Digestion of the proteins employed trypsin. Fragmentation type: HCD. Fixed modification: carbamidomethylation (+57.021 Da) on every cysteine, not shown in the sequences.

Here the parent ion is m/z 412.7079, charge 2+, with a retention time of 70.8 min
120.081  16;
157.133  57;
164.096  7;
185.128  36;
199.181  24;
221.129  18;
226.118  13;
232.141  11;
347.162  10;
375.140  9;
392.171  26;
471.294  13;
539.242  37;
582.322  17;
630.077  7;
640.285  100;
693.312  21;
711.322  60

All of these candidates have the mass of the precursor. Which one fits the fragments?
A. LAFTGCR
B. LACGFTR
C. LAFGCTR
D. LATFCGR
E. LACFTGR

D = LATFCGR.

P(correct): 99%
Peak labels: immonium F (120.08) | a(2) (157.13) | b(2) (185.13) | y(2) (232.14) | y(6)-H2O++ (347.16) | y(3)-NH3 (375.14) | y(3) (392.17) | y(4) (539.24) | y(5) (640.29) | y(6)-H2O (693.31) | y(6) (711.32)